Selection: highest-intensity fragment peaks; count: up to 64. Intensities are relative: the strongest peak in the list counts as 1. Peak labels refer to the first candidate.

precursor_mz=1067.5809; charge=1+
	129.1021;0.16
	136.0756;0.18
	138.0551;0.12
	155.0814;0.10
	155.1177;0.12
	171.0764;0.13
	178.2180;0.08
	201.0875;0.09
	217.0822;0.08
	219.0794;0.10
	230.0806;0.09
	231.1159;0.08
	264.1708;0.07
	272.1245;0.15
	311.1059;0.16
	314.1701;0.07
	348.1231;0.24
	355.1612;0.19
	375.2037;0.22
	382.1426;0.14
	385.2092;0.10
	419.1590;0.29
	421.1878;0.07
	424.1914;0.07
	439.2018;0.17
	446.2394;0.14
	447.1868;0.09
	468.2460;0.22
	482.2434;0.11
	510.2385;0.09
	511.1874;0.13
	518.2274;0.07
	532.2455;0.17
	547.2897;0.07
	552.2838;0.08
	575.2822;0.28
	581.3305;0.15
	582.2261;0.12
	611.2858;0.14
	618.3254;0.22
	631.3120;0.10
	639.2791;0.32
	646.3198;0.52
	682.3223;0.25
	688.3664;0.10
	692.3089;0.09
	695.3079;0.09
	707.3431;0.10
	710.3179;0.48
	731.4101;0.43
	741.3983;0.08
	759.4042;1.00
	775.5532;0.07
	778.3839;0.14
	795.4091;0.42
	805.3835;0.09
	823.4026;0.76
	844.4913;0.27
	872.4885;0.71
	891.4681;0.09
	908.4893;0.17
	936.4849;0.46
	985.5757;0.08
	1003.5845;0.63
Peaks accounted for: imm(Y) 136.0756 | a2 264.1708 | internal AEA 272.1245 | internal EAL 314.1701 | internal M[+15.9949]AE 348.1231 | b3-CH4SO 375.2037 | internal YM[+15.9949]A 382.1426 | internal AEAL 385.2092 | internal M[+15.9949]AEA 419.1590 | b3 439.2018 | b4-CH4SO 446.2394 | a4 482.2434 | b4 510.2385 | internal YM[+15.9949]AE 511.1874 | b5-CH4SO 575.2822 | a5 611.2858 | b5 639.2791 | b6-CH4SO 646.3198 | a6 682.3223 | b6-H2O 692.3089 | b6 710.3179 | b7-CH4SO 759.4042 | a7 795.4091 | b7 823.4026 | b8-CH4SO 872.4885 | a8 908.4893 | b8 936.4849 | p-CH4SO 1003.5845
Putative peptide: KYM[+15.9949]AEALLL
How sure: very high, 99%
Runners-up: none
Theoretical neutral mass: 1066.5733 Da
Backbone bonds with an ion: 6 of 8
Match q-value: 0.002
Taxon: Homo sapiens
Neutral mass: 1066.574 Da
Order not fixed by the main ion series: K1-M3

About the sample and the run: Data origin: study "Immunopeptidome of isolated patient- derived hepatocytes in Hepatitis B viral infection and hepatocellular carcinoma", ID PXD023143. Sampled organism(s): Homo sapiens. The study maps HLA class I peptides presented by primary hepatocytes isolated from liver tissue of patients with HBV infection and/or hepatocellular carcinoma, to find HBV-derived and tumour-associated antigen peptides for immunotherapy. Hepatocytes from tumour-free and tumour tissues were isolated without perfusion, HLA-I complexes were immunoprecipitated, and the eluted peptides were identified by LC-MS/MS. Experimental condition: extract: HLA-I bound peptides (immunoprecipitation). A protease was not used on the sample before the peptides were measured. How were the spectra acquired? On Orbitrap Fusion Lumos, using HCD.